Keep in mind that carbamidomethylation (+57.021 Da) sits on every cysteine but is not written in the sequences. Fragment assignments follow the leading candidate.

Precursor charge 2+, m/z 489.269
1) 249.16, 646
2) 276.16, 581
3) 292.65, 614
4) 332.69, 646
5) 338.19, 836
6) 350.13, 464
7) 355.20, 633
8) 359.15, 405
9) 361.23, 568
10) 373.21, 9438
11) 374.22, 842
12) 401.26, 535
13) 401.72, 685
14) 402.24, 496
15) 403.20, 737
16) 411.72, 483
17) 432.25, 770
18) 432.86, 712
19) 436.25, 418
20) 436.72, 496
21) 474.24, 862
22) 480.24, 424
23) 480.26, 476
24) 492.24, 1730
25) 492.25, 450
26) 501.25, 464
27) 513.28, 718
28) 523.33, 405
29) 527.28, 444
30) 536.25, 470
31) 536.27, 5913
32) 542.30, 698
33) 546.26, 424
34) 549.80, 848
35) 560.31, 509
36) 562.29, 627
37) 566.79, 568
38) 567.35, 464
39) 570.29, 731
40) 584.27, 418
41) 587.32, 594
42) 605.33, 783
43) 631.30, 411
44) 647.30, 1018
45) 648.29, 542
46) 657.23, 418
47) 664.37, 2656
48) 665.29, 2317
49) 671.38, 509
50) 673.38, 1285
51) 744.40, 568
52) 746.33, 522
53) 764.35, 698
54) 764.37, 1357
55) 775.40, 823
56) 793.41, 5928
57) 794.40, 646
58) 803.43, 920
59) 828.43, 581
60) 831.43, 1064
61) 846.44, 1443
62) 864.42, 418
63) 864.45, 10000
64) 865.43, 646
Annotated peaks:
276.16 → y2
373.21 → y3
536.27 → y4
664.37 → y5
332.69 → y5++
793.41 → y6
864.45 → y7
605.33 → b5
831.43 → b7
355.20 → y3-H2O
775.40 → y6-H2O
846.44 → y7-H2O
587.32 → b5-H2O
803.43 → a7
480.26 → precursor-H2O++
Proposed peptide: LAEKYPEK 0.99
Monoisotopic mass: 976.5229 Da
Intensity explained: 56%
Cleavages seen: 7 of 7
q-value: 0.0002
Protein: L-lysine-epsilon aminotransferase (D1632_10560, A0A3M7LD68)
Residues: 364-371
Species: Chryseobacterium nematophagum
Order not shown by the fragments: none

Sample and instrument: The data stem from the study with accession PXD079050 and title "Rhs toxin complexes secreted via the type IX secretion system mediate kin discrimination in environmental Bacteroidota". The sample derives from Chryseobacterium nematophagum. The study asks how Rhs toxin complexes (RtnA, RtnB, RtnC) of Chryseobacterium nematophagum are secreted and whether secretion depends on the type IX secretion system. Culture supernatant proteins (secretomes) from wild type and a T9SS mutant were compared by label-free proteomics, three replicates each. Recorded for this sample: material: culture supernatant (secreted proteins); time: overnight culture; extract: TCA precipitation. Protease: trypsin. Acquisition was done on timsTOF HT.